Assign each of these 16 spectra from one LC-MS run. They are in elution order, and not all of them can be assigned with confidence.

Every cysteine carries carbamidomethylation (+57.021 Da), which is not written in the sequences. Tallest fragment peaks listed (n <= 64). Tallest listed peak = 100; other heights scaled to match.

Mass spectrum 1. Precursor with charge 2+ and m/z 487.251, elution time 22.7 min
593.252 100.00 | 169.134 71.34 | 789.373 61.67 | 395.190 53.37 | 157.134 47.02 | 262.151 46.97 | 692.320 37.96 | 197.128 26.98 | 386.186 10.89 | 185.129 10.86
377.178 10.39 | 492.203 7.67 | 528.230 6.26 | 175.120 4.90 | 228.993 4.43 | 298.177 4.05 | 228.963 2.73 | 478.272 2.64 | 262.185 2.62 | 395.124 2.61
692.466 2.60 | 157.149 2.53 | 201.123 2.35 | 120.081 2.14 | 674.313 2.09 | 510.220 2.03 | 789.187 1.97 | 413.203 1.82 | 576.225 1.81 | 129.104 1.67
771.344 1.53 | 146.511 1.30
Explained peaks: y1+ +R at 175.120, y2+ +S at 262.151, y3+ +D at 377.178, y4+ +D at 492.203, y5+ +T at 593.252, y6+ +V at 692.320, y7+ +P at 789.373, y7++ at 395.190, b2+ +AI at 185.129, y5-NH3+ at 576.225, y6-H2O+ at 674.313, y7-H2O++ at 386.186, a2+ at 157.134, int. PV-CO at 169.134, int. PV at 197.128, int. VT at 201.123, int. PVT at 298.177, int. PVTD at 413.203, int. PVTDD at 528.230
Leading candidate: AIPVTDDSR
Probability correct: 99%
Bond coverage: 7 of 8; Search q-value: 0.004; Measured neutral mass: 972.487 Da

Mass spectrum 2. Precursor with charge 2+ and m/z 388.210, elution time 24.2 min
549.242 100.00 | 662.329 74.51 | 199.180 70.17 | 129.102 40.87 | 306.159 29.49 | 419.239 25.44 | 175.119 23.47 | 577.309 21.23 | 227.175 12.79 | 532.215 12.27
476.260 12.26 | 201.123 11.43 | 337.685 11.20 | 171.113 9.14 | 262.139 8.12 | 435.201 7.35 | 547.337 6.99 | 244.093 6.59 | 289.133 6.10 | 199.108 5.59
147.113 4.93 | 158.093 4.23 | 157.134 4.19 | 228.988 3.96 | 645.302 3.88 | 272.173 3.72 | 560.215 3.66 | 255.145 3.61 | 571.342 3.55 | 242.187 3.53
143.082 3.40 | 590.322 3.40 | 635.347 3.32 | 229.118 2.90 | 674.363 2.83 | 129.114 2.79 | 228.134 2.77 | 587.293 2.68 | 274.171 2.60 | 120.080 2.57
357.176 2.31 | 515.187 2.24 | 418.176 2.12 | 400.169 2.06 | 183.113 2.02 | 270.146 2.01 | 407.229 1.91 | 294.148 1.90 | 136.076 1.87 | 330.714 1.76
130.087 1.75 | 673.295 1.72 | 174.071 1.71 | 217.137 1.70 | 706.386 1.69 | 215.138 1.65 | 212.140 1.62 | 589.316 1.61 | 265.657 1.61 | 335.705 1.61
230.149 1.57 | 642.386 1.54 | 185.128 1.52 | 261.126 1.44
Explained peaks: y1+ +R at 175.119, y2+ +P at 272.173, y3+ +F at 419.239, y4+ +G at 476.260, y5+ +T at 577.309, y6+ +P at 674.363, y6++ at 337.685, b2+ +TP at 199.108, b4+ +TG at 357.176, y1-NH3+ at 158.093, y2-NH3+ at 255.145, a2+ at 171.113, imm(F) at 120.080, imm(R) at 129.114
Leading candidate: TPTGFPR
Probability correct: 90%
Bond coverage: 6 of 6; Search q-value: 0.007; Measured neutral mass: 774.405 Da

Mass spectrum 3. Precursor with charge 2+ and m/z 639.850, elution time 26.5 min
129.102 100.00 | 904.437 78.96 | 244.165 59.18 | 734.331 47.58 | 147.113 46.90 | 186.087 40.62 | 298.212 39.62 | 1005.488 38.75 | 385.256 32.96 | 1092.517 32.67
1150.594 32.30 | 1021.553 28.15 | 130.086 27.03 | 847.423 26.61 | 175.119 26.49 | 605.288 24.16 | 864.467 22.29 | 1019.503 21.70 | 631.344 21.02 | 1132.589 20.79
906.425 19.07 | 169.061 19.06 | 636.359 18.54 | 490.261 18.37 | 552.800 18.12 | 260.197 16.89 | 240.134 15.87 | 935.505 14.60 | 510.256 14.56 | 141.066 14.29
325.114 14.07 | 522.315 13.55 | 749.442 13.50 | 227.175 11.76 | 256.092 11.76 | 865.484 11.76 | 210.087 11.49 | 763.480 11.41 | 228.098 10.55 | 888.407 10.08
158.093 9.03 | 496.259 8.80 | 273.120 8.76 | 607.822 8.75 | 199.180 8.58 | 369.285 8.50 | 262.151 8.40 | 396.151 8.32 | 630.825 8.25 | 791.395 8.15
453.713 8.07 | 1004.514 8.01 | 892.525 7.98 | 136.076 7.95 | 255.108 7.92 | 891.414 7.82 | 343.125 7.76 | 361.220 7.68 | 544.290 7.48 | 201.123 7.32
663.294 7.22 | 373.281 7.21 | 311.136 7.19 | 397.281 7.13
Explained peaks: y1+ +K at 147.113, y2+ +I at 260.197, y3+ +L at 373.281, b5+ at 663.294, b6+ +K at 791.395, b7+ +D at 906.425, b7++ at 453.713, b8+ +L at 1019.503, b8++ at 510.256, b9+ +I at 1132.589, y1-H2O+ at 129.102, y1-NH3+ at 130.086, b7-H2O+ at 888.407, parent-NH3++ at 631.344, imm(Y) at 136.076
Leading candidate: [+42.0106]-YSQEIKDLIK
Probability correct: 55%
Measured neutral mass: 1277.685 Da

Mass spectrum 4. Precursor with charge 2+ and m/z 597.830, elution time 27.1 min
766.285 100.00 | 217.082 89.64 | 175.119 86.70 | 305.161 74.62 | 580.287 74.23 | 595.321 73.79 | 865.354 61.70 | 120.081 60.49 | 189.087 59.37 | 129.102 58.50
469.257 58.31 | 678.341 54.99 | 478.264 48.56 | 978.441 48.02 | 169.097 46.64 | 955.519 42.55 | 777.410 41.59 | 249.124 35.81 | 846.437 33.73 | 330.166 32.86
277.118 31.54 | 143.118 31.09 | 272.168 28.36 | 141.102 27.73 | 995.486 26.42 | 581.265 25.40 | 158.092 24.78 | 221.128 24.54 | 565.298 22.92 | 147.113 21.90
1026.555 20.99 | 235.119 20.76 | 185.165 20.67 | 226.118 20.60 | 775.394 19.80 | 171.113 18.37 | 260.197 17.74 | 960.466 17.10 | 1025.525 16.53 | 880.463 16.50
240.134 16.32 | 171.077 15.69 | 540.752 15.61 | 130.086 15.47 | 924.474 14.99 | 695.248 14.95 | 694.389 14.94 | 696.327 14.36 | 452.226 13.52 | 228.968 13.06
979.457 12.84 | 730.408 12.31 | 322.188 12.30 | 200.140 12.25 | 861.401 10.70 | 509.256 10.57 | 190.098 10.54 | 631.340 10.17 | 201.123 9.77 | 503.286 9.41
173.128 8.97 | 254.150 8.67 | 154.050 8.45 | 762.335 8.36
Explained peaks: y1+ +K at 147.113, y2+ +L at 260.197, y5+ +GAD at 503.286, y6+ +Q at 631.340, y7+ +V at 730.408, y9+ +PQ at 955.519, y9++ at 478.264, y10+ +A at 1026.555, b2+ +AP at 169.097, b3+ +A at 240.134, y1-H2O+ at 129.102, y1-NH3+ at 130.086, y9-H2O++ at 469.257, a2+ at 141.102
Leading candidate: APAPQVQGADLK
Probability correct: 90%
Bond coverage: 7 of 11; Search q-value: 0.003; Measured neutral mass: 1193.645 Da

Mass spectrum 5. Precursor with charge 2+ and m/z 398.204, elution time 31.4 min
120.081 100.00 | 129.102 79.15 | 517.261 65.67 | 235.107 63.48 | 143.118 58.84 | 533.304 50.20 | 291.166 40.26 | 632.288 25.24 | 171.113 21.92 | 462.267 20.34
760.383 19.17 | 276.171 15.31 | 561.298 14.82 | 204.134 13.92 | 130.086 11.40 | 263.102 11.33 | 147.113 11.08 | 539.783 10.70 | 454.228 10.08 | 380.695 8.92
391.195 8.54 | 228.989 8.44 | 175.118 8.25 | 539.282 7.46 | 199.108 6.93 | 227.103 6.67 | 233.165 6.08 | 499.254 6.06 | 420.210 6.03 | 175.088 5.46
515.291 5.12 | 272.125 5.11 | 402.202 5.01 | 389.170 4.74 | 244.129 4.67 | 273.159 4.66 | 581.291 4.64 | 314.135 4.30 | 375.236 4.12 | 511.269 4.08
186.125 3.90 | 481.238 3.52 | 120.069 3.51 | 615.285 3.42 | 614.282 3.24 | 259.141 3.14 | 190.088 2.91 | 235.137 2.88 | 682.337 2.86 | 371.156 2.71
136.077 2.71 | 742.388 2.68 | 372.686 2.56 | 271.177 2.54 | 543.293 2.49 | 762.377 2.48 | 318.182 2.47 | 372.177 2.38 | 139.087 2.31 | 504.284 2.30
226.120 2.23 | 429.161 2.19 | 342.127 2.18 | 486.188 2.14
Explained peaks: no assignments
Leading candidate: none found
Measured neutral mass: 794.393 Da
A peptide near this m/z would explain some peaks: IGLFKDPESGK, charge 3, m/z 397.55; its peaks: y1+ at 147.113, b2+ at 171.113, y2+ at 204.134, y3+ at 291.166, y4+ at 420.210, y5+ at 517.261, y6+ at 632.288, y7+ at 760.383

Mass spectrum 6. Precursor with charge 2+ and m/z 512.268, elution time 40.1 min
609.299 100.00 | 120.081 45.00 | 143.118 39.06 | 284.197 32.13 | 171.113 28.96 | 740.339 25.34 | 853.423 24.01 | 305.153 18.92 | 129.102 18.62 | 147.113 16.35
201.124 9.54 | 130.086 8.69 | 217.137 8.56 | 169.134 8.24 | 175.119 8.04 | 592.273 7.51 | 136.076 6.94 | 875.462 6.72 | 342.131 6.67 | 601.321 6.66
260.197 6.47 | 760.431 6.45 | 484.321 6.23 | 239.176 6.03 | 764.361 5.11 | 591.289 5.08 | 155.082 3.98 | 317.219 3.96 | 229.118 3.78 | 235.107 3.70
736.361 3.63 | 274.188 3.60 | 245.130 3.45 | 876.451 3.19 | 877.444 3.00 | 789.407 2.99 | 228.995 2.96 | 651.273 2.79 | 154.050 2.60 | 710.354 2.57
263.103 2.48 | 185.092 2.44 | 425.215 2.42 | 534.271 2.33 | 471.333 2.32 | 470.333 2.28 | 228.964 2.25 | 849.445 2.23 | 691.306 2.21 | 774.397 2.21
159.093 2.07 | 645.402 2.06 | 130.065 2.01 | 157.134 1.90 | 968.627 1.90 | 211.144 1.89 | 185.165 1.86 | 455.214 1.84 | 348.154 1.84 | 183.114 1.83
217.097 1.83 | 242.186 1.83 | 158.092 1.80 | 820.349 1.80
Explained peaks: y1+ +R at 175.119, y3+ +YS at 425.215, y5+ +PS at 609.299, y5++ at 305.153, y6+ +M at 740.339, y7+ +L at 853.423, b2+ +GI at 171.113, b3+ +L at 284.197, y1-NH3+ at 158.092, y5-H2O+ at 591.289, y5-NH3+ at 592.273, a2+ at 143.118, int. PS at 185.092, int. LM-CO at 217.137, int. LM at 245.130, int. PSY at 348.154, imm(Y) at 136.076
Leading candidate: GILMPSYSR
Probability correct: 80%
Measured neutral mass: 1022.521 Da

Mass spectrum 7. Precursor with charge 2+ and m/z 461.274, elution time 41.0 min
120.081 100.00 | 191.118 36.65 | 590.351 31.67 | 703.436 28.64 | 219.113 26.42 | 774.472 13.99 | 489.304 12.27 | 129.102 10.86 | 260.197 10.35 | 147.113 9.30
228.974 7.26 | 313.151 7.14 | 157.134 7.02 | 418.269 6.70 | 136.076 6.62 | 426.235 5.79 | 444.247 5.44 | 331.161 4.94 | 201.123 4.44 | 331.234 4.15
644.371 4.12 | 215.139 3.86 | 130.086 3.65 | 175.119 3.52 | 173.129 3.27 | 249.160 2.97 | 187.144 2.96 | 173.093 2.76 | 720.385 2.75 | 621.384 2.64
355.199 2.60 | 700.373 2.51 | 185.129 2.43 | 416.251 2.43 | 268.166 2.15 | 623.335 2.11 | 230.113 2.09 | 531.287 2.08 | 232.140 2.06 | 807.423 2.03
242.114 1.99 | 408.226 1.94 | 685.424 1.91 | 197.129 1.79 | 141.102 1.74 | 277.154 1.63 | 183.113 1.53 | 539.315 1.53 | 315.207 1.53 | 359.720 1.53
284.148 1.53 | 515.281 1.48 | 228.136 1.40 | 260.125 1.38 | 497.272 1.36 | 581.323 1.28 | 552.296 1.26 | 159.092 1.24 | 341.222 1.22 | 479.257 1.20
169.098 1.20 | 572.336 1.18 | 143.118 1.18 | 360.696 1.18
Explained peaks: y1+ +K at 147.113, y2+ +L at 260.197, y3+ +A at 331.234, y4+ +S at 418.269, y5+ +A at 489.304, y6+ +T at 590.351, y7+ +I at 703.436, y8+ +A at 774.472, b2+ +FA at 219.113, y1-H2O+ at 129.102, y1-NH3+ at 130.086, y4-NH3++ at 201.123, y6-H2O+ at 572.336, y7-H2O+ at 685.424, a2+ at 191.118, int. AI-CO at 157.134, int. TA at 173.093, int. AI at 185.129, int. IT-CO at 187.144, int. IT-H2O at 197.129, int. IT at 215.139, int. ASA at 230.113, int. TAS-H2O at 242.114, int. TAS at 260.125, int. TASA at 331.161, imm(F) at 120.081
Leading candidate: FAITASALK
Probability correct: 99%
Bond coverage: 8 of 8; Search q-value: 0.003; Measured neutral mass: 920.533 Da

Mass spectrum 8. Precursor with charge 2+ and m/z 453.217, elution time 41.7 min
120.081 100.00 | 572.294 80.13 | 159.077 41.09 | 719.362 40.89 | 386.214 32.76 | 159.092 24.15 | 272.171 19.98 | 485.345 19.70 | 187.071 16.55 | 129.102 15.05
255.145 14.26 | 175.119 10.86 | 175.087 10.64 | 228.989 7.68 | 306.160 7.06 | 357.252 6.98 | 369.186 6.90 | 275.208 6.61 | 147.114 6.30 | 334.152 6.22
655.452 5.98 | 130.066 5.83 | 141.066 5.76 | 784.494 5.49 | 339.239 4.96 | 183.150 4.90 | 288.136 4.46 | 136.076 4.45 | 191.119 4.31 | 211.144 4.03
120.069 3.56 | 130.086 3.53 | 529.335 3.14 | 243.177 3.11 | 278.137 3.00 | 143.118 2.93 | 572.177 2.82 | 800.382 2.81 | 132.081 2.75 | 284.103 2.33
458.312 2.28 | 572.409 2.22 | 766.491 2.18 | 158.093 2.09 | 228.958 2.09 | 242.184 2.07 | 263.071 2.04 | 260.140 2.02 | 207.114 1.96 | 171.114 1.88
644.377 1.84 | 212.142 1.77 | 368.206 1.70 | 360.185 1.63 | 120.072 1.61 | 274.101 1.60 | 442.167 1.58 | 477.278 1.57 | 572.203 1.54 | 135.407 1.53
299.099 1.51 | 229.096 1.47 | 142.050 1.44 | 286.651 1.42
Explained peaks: y1+ +R at 175.119, y2+ +P at 272.171, y3+ +N at 386.214, y4+ +W at 572.294, y4++ at 286.651, y5+ +F at 719.362, y5++ at 360.185, b2+ +DA at 187.071, y1-NH3+ at 158.093, y2-NH3+ at 255.145, y3-H2O+ at 368.206, y3-NH3+ at 369.186, y4-NH3++ at 278.137, a2+ at 159.077, int. FW-CO at 306.160, int. FW at 334.152, imm(F) at 120.081, imm(W) at 159.092
Leading candidate: DAFWNPR
Probability correct: 75%
Measured neutral mass: 904.419 Da

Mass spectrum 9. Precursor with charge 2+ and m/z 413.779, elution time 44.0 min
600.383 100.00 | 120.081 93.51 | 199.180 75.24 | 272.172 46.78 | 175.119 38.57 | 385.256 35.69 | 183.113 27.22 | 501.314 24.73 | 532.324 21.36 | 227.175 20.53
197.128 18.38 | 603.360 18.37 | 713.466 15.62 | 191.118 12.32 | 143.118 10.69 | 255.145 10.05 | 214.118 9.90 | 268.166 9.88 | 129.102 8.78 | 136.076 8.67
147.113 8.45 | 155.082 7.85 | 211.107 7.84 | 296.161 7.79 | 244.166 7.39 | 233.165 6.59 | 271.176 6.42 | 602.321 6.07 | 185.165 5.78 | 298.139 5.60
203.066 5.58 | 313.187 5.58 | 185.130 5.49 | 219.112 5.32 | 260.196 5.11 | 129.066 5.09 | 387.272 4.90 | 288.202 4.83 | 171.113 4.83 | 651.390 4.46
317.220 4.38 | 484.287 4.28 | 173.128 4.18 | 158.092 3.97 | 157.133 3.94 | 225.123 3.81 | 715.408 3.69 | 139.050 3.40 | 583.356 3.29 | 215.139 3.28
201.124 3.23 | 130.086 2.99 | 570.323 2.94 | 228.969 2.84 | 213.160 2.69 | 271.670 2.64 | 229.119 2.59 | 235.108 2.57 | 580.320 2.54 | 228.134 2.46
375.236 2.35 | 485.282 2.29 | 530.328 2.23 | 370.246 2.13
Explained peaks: y1+ +R at 175.119, y2+ +L at 288.202, y3+ +V at 387.272, y4+ +N at 501.314, y5+ +V at 600.383, y6+ +I at 713.466, b2+ +LI at 227.175, y1-NH3+ at 158.092, y2-NH3+ at 271.176, y3-NH3+ at 370.246, y4-NH3+ at 484.287, y5-NH3+ at 583.356, a2+ at 199.180, int. VNV at 313.187
Leading candidate: LIVNVLR
Probability correct: 95%
Bond coverage: 6 of 6; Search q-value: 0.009; Measured neutral mass: 825.543 Da

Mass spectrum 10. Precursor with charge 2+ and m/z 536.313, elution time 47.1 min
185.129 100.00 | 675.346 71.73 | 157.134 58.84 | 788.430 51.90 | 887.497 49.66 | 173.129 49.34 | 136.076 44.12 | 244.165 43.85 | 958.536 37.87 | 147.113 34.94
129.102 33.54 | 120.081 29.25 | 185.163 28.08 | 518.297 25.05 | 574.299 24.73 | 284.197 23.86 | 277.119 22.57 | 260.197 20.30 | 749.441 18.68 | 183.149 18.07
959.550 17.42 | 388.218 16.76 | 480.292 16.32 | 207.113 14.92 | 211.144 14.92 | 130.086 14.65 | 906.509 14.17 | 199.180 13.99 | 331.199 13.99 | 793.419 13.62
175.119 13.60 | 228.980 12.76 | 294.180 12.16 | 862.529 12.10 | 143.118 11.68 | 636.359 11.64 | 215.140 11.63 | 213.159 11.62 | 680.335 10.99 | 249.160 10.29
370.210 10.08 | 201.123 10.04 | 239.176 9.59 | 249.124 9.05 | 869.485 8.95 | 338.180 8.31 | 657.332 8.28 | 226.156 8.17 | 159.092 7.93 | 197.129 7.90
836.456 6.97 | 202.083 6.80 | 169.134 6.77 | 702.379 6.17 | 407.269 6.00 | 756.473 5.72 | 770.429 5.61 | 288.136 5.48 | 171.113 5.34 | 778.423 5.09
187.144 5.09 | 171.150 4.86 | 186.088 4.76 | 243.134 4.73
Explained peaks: y1+ +K at 147.113, y2+ +P at 244.165, y3+ +S at 331.199, y4+ +G at 388.218, y5+ +W at 574.299, y6+ +T at 675.346, y6++ at 338.180, y7+ +I at 788.430, b2+ +VA at 171.113, b3+ +I at 284.197, y1-H2O+ at 129.102, y1-NH3+ at 130.086, y2-H2O+ at 226.156, y4-H2O+ at 370.210, y6-H2O+ at 657.332, a2+ at 143.118, imm(W) at 159.092
Leading candidate: VAIITWGSPK
Probability correct: 99%
Bond coverage: 8 of 9; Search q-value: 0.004; Measured neutral mass: 1070.611 Da

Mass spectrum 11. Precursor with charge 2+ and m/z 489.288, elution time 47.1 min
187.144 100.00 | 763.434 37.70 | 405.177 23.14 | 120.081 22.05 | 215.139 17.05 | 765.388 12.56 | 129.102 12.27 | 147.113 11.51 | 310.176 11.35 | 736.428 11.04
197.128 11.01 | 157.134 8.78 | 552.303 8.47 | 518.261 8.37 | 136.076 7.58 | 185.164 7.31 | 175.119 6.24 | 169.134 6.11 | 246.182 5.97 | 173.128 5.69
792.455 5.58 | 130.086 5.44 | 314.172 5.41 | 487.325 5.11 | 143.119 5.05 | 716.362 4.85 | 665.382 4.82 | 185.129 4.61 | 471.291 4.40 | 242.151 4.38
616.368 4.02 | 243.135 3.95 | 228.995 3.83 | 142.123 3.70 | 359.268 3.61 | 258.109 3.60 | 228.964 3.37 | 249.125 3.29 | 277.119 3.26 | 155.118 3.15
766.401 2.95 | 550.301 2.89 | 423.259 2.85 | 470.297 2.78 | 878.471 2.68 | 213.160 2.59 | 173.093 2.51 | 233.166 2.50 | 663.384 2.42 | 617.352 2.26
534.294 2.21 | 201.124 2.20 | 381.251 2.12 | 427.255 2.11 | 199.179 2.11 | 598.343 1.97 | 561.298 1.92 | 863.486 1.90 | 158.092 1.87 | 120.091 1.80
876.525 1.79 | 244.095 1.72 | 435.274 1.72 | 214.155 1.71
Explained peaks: y1+ +K at 147.113, y2+ +V at 246.182, y3+ +I at 359.268, y4+ +Q at 487.325, y5+ +E at 616.368, y6+ +F at 763.434, y7+ +L at 876.525, b2+ +TL at 215.139, y1-H2O+ at 129.102, y1-NH3+ at 130.086, y4-NH3+ at 470.297, b2-H2O+ at 197.128, a2+ at 187.144, int. IV-CO at 185.164, int. IV at 213.160, int. QI-CO at 214.155, int. QI at 242.151, int. FE-CO at 249.125, int. EQ at 258.109, int. FE at 277.119, int. FEQ at 405.177, int. LFEQ at 518.261, imm(F) at 120.081
Leading candidate: TLFEQIVK
Probability correct: 99%
Bond coverage: 7 of 7; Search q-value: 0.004; Measured neutral mass: 976.561 Da

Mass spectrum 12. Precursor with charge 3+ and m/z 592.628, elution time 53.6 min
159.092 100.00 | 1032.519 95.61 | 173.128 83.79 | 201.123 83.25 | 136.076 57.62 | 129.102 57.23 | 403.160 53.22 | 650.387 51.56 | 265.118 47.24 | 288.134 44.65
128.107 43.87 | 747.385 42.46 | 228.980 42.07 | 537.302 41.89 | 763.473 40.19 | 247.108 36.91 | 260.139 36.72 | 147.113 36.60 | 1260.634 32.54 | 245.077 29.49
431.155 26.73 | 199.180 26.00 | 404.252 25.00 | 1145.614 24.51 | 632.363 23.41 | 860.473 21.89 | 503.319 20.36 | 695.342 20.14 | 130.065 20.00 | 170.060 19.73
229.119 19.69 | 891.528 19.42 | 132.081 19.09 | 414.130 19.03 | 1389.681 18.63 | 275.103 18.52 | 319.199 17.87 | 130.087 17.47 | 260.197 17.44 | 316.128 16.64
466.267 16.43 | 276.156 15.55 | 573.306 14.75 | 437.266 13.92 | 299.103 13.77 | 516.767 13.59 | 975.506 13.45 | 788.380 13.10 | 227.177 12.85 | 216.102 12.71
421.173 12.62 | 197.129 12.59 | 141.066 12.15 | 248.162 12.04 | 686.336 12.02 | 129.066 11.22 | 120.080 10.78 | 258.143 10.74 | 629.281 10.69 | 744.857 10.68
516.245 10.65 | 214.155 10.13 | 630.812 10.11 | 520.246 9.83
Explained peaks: y1+ +K at 147.113, y2+ +E at 276.156, y3+ +K at 404.252, y4+ +V at 503.319, y5+ +E at 632.363, y6+ +D at 747.385, y7+ +L at 860.473, y8+ +D at 975.506, y9+ +G at 1032.519, y9++ at 516.767, y10+ +I at 1145.614, y10++ at 573.306, y11+ +D at 1260.634, y12+ +E at 1389.681, y12++ at 695.342, y13++ +W at 788.380, b2+ +VT at 201.123, b4+ +WE at 516.245, y1-H2O+ at 129.102, y1-NH3+ at 130.087, y2-H2O+ at 258.143, y12-H2O++ at 686.336, a2+ at 173.128, int. DI at 229.119, int. ED at 245.077, int. TW-CO at 260.139, int. TW at 288.134, int. WE at 316.128, int. WED at 431.155, imm(W) at 159.092
Leading candidate: VTWEDIGDLDEVKEK
Probability correct: 98%
Bond coverage: 13 of 14; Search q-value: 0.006; Measured neutral mass: 1774.862 Da

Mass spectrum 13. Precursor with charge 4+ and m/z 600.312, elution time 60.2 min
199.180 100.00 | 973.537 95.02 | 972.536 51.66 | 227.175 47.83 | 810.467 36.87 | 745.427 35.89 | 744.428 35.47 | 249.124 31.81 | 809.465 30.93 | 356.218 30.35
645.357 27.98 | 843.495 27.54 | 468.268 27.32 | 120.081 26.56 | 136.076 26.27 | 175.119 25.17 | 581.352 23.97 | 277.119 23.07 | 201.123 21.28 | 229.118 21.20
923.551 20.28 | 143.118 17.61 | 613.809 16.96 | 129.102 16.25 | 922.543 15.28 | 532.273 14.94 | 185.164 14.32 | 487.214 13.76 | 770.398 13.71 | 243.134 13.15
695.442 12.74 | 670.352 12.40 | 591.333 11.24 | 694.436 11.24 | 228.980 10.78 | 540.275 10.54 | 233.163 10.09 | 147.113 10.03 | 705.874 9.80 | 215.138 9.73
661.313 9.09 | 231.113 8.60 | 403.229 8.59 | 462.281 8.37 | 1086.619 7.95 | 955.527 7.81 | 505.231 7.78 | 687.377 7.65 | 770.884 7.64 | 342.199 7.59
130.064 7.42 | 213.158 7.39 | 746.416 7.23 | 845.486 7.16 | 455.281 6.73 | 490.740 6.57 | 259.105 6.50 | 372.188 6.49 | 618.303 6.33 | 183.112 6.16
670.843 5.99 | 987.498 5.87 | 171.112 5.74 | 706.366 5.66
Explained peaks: y6+ at 661.313, b2+ +IL at 227.175, b3+ +E at 356.218, b8++ at 490.740, b9++ +V at 540.275, b10++ +F at 613.809, b11++ +L at 670.352, b12++ +A at 705.874, b13++ +E at 770.398, a2+ at 199.180, imm(F) at 120.081
Leading candidate: ILEDTRHDVFLAEVVGKVDQD
Probability correct: 90%
Bond coverage: 9 of 20; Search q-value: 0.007; Measured neutral mass: 2397.219 Da

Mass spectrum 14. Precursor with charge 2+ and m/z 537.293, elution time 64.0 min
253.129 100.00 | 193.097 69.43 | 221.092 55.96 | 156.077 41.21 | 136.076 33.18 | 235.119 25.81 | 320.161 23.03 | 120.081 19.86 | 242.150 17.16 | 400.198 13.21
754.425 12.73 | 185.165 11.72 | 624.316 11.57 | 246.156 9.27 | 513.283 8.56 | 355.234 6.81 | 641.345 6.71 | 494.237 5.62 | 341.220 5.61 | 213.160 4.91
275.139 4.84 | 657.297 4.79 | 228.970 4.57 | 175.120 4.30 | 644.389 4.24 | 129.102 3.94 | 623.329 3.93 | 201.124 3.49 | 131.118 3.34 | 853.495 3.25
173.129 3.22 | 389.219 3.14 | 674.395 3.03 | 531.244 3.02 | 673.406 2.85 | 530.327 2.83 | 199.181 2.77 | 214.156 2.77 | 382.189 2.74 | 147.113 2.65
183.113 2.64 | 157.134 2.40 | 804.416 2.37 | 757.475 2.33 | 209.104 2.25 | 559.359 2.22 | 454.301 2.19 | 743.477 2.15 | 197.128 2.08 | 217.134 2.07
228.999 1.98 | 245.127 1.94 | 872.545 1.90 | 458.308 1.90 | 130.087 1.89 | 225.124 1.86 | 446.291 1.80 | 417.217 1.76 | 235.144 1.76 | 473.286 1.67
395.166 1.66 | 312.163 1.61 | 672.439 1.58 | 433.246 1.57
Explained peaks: no assignments
Leading candidate: not identified
Measured neutral mass: 1072.571 Da

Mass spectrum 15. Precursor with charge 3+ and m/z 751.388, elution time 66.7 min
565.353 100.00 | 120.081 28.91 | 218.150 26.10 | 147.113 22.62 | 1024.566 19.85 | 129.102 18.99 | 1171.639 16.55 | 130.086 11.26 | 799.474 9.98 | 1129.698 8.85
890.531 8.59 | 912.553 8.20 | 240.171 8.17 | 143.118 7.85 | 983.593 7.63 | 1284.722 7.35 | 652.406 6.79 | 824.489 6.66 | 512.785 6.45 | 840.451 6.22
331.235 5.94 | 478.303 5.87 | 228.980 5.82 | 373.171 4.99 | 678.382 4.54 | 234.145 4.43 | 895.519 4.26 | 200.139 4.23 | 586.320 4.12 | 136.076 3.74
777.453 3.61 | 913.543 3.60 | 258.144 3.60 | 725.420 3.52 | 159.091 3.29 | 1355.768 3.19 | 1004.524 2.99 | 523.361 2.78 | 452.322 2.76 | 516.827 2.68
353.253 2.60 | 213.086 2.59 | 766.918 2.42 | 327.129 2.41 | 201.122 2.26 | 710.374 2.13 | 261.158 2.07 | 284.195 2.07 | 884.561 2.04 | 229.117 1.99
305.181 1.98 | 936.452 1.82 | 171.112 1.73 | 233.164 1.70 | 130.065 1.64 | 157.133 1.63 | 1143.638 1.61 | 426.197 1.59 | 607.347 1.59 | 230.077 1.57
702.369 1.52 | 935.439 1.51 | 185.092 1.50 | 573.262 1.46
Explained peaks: y1+ +K at 147.113, y2+ +S at 234.145, y3+ +A at 305.181, y12++ at 710.374, y13++ +I at 766.918, y14++ +F at 840.451, y17++ +DNV at 1004.524, y18+++ +P at 702.369, b5+ at 573.262, y1-H2O+ at 129.102, y1-NH3+ at 130.086, y7-NH3++ at 426.197, imm(F) at 120.081, imm(W) at 159.091
Leading candidate: FPDNVFIVQARPETFWASK
Probability correct: 90%
Bond coverage: 8 of 18; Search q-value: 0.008; Measured neutral mass: 2251.142 Da

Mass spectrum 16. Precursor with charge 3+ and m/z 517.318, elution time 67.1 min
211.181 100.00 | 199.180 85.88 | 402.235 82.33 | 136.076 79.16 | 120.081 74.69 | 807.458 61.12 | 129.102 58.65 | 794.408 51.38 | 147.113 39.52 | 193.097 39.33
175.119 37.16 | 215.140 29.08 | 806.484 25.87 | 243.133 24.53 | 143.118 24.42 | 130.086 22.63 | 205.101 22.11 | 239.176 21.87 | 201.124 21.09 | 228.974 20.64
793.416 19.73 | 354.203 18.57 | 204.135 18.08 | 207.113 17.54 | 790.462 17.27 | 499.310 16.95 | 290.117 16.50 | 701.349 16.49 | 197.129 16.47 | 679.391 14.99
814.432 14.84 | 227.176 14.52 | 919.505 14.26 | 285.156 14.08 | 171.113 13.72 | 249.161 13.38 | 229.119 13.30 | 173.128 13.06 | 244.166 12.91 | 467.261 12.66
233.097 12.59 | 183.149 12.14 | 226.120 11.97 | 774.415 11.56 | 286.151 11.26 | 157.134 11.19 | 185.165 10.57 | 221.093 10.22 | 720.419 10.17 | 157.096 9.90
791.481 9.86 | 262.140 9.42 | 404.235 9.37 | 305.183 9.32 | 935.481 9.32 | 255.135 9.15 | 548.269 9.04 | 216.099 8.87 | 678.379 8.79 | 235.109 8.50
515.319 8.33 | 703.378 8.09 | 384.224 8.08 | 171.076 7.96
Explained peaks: no assignments
Leading candidate: none found
Measured neutral mass: 1548.932 Da

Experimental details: The enzyme used for digestion was trypsin. Instrument and fragmentation method: Orbitrap Exploris 480, HCD.